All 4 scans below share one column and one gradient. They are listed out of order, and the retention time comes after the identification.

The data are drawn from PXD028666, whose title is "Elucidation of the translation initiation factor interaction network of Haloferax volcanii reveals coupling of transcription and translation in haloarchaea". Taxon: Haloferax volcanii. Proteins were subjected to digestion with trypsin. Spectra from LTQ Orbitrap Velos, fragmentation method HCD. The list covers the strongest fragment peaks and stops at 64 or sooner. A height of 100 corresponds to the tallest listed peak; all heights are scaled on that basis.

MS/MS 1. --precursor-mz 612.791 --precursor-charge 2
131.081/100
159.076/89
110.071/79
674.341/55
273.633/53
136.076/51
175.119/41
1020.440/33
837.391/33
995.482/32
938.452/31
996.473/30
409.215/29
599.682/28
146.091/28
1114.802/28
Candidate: SAAGTYGAHFSR
How sure: near certain
Fragment annotation: 175.119 y1; 409.215 y3; 674.341 y6; 837.391 y7; 938.452 y8; 995.482 y9; 159.076 b2; 131.081 a2; 110.071 imm. H; 136.076 imm. Y
tR = 21.8 min

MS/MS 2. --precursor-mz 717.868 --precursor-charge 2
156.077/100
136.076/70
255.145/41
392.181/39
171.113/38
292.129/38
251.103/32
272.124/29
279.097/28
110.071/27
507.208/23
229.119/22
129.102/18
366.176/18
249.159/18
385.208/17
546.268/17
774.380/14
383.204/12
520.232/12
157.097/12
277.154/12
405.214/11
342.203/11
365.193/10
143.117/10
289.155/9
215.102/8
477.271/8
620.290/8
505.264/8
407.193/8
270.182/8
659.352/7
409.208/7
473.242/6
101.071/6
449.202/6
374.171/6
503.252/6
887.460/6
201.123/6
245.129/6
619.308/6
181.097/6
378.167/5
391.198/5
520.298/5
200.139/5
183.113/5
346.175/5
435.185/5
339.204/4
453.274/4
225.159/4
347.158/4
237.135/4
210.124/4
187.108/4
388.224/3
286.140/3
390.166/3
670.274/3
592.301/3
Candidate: LGVDYIDLYQVH
How sure: near certain
Fragment annotation: 156.077 y1; 255.145 y2; 383.204 y3; 546.268 y4; 659.352 y5; 774.380 y6; 887.460 y7; 171.113 b2; 270.182 b3; 385.208 b4; 237.135 y2-H2O; 365.193 y3-H2O; 366.176 y3-NH3; 143.117 a2; 129.102 internal GV-CO; 157.097 internal GV; 187.108 internal VD-CO; 201.123 internal ID-CO; 215.102 internal VD; 229.119 internal ID; 249.159 internal YI-CO; 251.103 internal DY-CO; 272.124 internal GVD; 277.154 internal YI; 279.097 internal DY; 292.129 internal YQ; 342.203 internal IDL; 378.167 internal VDY; 391.198 internal YQV; 392.181 internal DYI; 405.214 internal LYQ; 435.185 internal GVDY; 505.264 internal YIDL; 507.208 internal DYID; 101.071 imm. Q; 110.071 imm. H; 136.076 imm. Y
tR = 36.1 min

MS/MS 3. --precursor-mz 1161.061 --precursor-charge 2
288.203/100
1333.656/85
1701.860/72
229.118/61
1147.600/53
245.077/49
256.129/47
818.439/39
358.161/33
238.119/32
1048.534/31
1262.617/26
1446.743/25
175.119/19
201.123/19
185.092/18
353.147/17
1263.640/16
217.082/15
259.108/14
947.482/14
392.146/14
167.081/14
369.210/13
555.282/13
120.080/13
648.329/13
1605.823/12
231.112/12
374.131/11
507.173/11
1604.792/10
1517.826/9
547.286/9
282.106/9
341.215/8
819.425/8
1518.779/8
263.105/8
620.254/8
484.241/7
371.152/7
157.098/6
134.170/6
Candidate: IDEFDPSAIADVTEGLTGSDLR
How sure: near certain
Fragment annotation: 175.119 y1; 288.203 y2; 547.286 y5; 648.329 y6; 818.439 y8; 947.482 y9; 1048.534 y10; 1147.600 y11; 1262.617 y12; 1333.656 y13; 1446.743 y14; 1604.792 y16; 1701.860 y17; 229.118 b2; 358.161 b3; 620.254 b5; 201.123 a2; 157.098 internal PS-CO; 167.081 internal PS-H2O; 185.092 internal PS; 217.082 internal DE-CO; 238.119 internal PSA-H2O; 245.077 internal DE; 256.129 internal PSA; 263.105 internal FD; 369.210 internal PSAI; 392.146 internal DEF; 507.173 internal DEFD; 120.080 imm. F
tR = 40.8 min

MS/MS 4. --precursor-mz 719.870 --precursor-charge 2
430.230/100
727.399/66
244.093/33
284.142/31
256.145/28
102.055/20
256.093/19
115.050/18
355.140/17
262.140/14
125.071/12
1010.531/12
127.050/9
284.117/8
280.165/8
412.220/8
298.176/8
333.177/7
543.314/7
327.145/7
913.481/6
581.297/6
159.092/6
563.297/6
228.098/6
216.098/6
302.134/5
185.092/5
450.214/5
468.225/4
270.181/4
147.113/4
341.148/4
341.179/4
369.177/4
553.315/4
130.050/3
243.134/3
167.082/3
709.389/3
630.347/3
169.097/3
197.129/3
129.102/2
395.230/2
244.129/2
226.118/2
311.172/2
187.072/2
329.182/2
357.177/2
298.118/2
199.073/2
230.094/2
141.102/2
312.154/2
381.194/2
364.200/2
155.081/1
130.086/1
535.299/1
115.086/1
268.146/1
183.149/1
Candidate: EGELPWPSIPADK
How sure: very likely
Fragment annotation: 147.113 y1; 262.140 y2; 333.177 y3; 430.230 y4; 543.314 y5; 630.347 y6; 727.399 y7; 364.200 y7 2+; 913.481 y8; 1010.531 y9; 187.072 b2; 129.102 y1-H2O; 130.086 y1-NH3; 244.129 y2-H2O; 412.220 y4-H2O; 709.389 y7-H2O; 102.055 a1; 141.102 internal PA-CO; 167.082 internal PS-H2O; 169.097 internal PA; 185.092 internal PS; 243.134 internal EL; 256.145 internal PW-CO; 280.165 internal PSI-H2O; 284.142 internal PW; 298.176 internal PSI; 381.194 internal PWP; 395.230 internal PSIP; 468.225 internal PWPS; 581.297 internal PSIPAD; 159.092 imm. W
tR = 32.6 min